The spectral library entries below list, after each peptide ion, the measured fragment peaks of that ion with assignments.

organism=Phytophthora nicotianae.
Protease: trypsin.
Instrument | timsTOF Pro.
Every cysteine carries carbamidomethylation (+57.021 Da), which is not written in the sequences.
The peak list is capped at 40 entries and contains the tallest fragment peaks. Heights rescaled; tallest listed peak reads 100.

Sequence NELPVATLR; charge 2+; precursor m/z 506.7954
290.140 | 3; 298.137 | 4; 301.094 | 2; 316.157 | 3; 385.117 | 3;
389.252 | 3 = y3; 438.270 | 3; 453.778 | 3; 467.240 | 4; 485.295 | 3;
488.758 | 4; 489.220 | 6; 498.262 | 5; 501.366 | 2; 521.284 | 2;
537.321 | 3; 559.359 | 6 = y5; 584.327 | 2; 585.275 | 3; 586.373 | 3;
597.386 | 3; 600.398 | 3; 615.387 | 4; 630.357 | 2; 635.315 | 5;
638.361 | 4; 640.567 | 4; 656.413 | 100 = y6; 670.316 | 2; 677.328 | 2;
681.288 | 3; 707.421 | 3; 729.399 | 3; 749.391 | 7; 769.494 | 15 = y7;
778.456 | 4; 801.404 | 4; 858.468 | 2; 918.498 | 9; 1003.634 | 4
Assignment confidence: secure

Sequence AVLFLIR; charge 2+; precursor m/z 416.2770
233.167 | 1 = int. LF-CO; 261.161 | 2 = int. LF; 271.177 | 1 = y2-NH3; 284.200 | 1 = b3; 288.204 | 2 = y2;
374.244 | 2 = int. LFL; 384.256 | 1; 401.290 | 16 = y3; 531.329 | 3 = y4-NH3; 548.359 | 55 = y4;
644.421 | 2 = y5-NH3; 661.442 | 100 = y5; 760.510 | 5 = y6; 769.527 | 1
Assignment confidence: secure

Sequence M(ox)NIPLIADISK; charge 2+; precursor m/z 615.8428
262.090 | 5 = b2; 311.174 | 3 = b3-CH4SO; 347.178 | 6 = a3; 375.172 | 20 = b3; 377.174 | 2;
462.256 | 2 = y4; 464.285 | 1; 489.217 | 3; 510.293 | 3 = int. PLIAD; 533.296 | 4 = y5;
545.800 | 2; 585.297 | 2 = b5; 598.360 | 2; 623.377 | 4 = int. PLIADI; 646.376 | 7 = y6;
670.386 | 2; 682.326 | 2; 698.390 | 2 = b6; 718.425 | 2; 759.460 | 5 = y7;
769.426 | 2 = b7; 782.418 | 2; 838.518 | 3 = y8-H2O; 856.518 | 100 = y8; 869.444 | 4;
882.438 | 2; 885.482 | 7; 906.506 | 1; 969.596 | 4 = y9; 971.509 | 4;
999.546 | 3; 1045.517 | 1; 1083.651 | 2 = y10; 1116.543 | 2; 1149.660 | 1;
1166.677 | 4; 1211.686 | 2; 1213.656 | 4; 1215.667 | 4; 1230.683 | 12 = p
Assignment confidence: secure